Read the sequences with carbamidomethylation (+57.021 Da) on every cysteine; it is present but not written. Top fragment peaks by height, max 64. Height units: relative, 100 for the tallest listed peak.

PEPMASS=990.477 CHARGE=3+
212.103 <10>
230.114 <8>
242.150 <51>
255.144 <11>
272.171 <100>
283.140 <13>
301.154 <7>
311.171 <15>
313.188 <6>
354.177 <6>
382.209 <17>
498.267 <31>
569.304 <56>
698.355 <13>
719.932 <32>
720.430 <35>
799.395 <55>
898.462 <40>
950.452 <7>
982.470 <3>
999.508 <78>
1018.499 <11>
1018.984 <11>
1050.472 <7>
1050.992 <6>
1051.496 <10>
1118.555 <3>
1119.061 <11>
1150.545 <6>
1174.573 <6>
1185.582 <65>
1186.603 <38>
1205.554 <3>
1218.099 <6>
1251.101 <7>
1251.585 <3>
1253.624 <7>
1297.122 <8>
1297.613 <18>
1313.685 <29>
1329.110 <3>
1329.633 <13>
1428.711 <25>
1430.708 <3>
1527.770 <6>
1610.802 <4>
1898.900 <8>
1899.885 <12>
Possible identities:
#1 VAAASAAQSLHCQM[Oxidation]VDKWTVTEAPEPR (confidence 0.99)
Modified residues: oxidation on M14
Elemental formula: C126H201N37O42S2
Calculated mass: 2968.4171 Da
Share of listed intensity explained: 65%
Measured neutral mass: 2968.409 Da
Peak assignments: y2+ 272.171, y4+ 498.267, y5+ 569.304, y7+ 799.395, y8+ 898.462, y9+ 999.508, y10+ 1185.582, y11+ 1313.685, y12+ 1428.711, y13+ 1527.770, y19++ 1150.545, b3+ 242.150, b4+ 313.188, y2-NH3+ 255.144, y16-CH4SO+ 1898.900, b5-H2O+ 382.209, int(AAS-H2O) 212.103, int(AAS) 230.114

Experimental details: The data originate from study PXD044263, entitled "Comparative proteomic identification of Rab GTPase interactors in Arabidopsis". Sample source (organism): Arabidopsis thaliana. Sample conditions: strain: Col-0; material: roots; treatment: naphthyl acetic acid; dose: 5 µM; time: 3 days after treatment (17 days growth); medium: 0.3x Murashige and Skoog, 1% sucrose, liquid; extract: anti-GFP co-immunoprecipitation of crosslinked microsomes. Enzyme used for proteolysis: trypsin. Instrument = Q Exactive.